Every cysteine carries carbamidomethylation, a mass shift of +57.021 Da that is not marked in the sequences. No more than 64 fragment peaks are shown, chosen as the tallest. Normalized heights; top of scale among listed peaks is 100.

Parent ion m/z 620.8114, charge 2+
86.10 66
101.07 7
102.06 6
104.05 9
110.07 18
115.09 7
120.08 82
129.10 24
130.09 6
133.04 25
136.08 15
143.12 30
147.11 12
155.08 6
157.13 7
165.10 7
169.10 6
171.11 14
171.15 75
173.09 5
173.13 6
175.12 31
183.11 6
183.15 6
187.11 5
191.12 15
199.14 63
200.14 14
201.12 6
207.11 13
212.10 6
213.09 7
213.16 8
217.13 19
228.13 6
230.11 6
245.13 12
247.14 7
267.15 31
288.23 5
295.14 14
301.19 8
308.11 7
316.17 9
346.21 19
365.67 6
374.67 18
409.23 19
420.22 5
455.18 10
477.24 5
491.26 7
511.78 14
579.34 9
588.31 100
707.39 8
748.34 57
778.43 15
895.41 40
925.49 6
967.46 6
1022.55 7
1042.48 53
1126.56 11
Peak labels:
120.08	imm F
133.04	imm C(cam)
169.10	internal-PA
171.15	a(2)
175.12	y(1)
199.14	b(2)
247.14	internal-VF
267.15	internal-FF-CO
295.14	internal-FF
308.11	internal-FC
316.17	y(3)-NH3
346.21	b(3)
365.67	y(7)-H2O++
374.67	y(7)++
420.22	y(4)
455.18	internal-FFC
491.26	y(5)
588.31	y(6)
748.34	y(7)
895.41	y(8)
1042.48	y(9)
Proposed peptides:
1. VVFFCPASSAR (99%)
Modified residues: only the fixed ones
Precursor error: +1.0 ppm
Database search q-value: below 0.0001
Species: Myxococcus xanthus

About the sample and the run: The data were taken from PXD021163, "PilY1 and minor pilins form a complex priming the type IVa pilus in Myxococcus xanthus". The sample originates from Myxococcus xanthus DK 1622. Recorded for this sample: strain: DK1622 derivative. For digestion, trypsin was used. The measurements were made on Q Exactive.